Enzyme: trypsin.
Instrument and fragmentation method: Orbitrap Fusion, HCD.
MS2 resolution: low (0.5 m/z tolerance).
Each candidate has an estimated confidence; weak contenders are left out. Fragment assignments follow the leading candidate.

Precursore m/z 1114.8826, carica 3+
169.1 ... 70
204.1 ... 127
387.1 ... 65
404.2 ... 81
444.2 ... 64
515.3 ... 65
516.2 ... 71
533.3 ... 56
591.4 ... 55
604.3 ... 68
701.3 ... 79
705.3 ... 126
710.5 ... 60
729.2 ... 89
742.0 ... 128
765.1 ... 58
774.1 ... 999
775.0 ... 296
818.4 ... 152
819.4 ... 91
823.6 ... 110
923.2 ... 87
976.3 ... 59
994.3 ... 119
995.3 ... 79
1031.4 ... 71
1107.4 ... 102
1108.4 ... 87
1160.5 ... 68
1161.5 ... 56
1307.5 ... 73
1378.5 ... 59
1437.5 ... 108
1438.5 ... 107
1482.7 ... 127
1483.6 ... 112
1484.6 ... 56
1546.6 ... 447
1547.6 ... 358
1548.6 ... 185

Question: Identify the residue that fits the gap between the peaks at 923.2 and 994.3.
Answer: Observed difference: 71.1. Matching residue: alanine (A). Residue mass: 71.0.

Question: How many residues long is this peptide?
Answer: Length: 30 residues.

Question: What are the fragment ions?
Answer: 204.1 = y2, 387.1 = y4-NH3, 404.2 = y4, 515.3 = y5-H2O, 533.3 = y5, 604.3 = y6, 705.3 = y7, 774.1 = y15^2, 818.4 = y8, 819.4 = y8 iso1, 823.6 = y16^2, 923.2 = b7, 976.3 = b8-H2O, 994.3 = b8, 995.3 = b8 iso1, 1031.4 = y10, 1107.4 = b9, 1108.4 = b9 iso1, 1160.5 = y11, 1161.5 = y11 iso1, 1307.5 = y12, 1378.5 = y13, 1437.5 = b12, 1438.5 = b12 iso1, 1546.6 = y15, 1547.6 = y15 iso1

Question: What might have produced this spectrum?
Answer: ITMDEFWALNTDIFVPAAM(+15.99)ENVLTAETVGK
Estimated confidence: 99%
Next best: none

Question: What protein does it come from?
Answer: Glutamate dehydrogenase (gluD, D6GU59), residues 285 to 314.